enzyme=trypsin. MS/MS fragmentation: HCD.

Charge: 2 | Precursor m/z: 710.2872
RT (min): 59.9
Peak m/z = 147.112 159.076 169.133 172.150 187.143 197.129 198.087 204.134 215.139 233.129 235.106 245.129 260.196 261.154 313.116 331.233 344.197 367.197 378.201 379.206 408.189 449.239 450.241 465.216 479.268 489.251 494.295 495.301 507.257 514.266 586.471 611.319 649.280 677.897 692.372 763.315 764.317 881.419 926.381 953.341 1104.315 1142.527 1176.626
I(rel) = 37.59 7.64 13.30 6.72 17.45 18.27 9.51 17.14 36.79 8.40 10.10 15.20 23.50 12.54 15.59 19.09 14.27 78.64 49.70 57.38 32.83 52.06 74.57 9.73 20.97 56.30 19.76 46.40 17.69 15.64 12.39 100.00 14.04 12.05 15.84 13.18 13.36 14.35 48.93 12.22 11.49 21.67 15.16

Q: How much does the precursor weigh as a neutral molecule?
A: 1418.560 Da, the result of (m/z minus 1.00728) times 2.

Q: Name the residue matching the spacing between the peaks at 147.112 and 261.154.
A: Delta = 114.042; match: asparagine (N) (residue mass 114.043).

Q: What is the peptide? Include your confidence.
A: GTGDYYNC(cam)PMNK
Confidence: almost certain
Not ruled out: -

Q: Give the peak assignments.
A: 147.112 = y1 | 159.076 = b2 | 198.087 = b3-H2O | 261.154 = y2 | 313.116 = b4-H2O | 489.251 = y4 | 649.280 = y5 | 763.315 = y6 | 926.381 = y7